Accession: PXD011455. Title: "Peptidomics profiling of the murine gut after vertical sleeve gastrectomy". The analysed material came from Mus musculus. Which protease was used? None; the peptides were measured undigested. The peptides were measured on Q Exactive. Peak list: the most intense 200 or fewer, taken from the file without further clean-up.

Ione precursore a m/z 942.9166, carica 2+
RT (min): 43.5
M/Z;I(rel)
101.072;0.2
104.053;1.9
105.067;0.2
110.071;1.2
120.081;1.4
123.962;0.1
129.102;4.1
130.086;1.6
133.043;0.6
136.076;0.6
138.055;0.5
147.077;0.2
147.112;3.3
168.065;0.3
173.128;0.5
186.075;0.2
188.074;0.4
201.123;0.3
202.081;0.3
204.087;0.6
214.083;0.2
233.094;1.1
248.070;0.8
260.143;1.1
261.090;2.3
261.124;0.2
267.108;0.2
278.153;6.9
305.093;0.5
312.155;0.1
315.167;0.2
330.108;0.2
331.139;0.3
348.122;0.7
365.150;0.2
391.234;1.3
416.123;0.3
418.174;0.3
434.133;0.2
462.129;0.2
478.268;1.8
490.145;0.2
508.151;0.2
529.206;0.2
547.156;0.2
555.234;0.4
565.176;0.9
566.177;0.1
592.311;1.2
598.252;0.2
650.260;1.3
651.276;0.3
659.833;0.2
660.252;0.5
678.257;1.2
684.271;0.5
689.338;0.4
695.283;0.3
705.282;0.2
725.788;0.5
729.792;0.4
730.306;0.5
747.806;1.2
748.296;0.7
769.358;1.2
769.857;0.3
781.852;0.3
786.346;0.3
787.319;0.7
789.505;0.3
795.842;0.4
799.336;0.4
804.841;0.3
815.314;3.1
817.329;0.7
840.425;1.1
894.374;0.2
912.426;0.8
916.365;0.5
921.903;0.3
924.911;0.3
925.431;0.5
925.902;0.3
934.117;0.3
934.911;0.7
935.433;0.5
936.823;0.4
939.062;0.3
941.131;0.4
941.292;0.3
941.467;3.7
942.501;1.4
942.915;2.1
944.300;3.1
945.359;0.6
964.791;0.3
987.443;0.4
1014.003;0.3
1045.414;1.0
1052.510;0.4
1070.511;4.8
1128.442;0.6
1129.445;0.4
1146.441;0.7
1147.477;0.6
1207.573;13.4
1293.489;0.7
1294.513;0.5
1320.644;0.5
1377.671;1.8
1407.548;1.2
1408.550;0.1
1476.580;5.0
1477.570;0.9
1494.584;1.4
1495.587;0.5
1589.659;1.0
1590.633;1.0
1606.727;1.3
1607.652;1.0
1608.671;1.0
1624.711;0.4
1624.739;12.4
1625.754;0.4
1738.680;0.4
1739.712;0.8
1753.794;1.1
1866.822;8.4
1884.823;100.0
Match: MESC[+57.0215]GIHETTFNSIMK, high, 99%
Mods: carbamidomethylation on C4
Monoisotopic mass: 1883.8216 Da
Error: -1.6 ppm
Backbone bonds with an ion: 14 of 15
Neutral mass: 1883.819 Da
Peak labels: imm. M (104.05), imm. H (110.07), imm. F (120.08), y1-H2O (129.10), y1-NH3 (130.09), imm. C(cam) (133.04), y1 (147.11), a2 (233.09), y2-H2O (260.14), b2 (261.09), y2-NH3 (261.12), y2 (278.15), int SC[+57.0215]G (305.09), int NSI (315.17), b3-H2O (330.11), int C[+57.0215]GI (331.14), b3 (348.12), y3 (391.23), int SC[+57.0215]GI (418.17), int ESC[+57.0215]G (434.13), y4 (478.27), b4-H2O (490.15), b4 (508.15), b5-H2O (547.16), b5 (565.18), b5 isotope (566.18), y5 (592.31), a6 (650.26), b6-H2O (660.25), b6 (678.26), y12++ (689.34), b12-H2O++ (695.28), b13++ (747.81), y13++ (769.36), y13++ isotope (769.86), a7 (787.32), b7 (815.31), y7 (840.43), precursor++ (942.92), b9 (1045.41), y9-H2O (1052.51), y9 (1070.51), b10-H2O (1128.44), b10-H2O isotope (1129.45), b10 (1146.44), y10 (1207.57), y11 (1320.64), y12 (1377.67), b12 (1407.55), b12 isotope (1408.55), b13-H2O (1476.58), b13 (1494.58), b13 isotope (1495.59), b14-H2O (1589.66), b14-NH3 (1590.63), y14-H2O (1606.73), y14 (1624.74), y14 isotope (1625.75), y15 (1753.79), precursor (1884.82)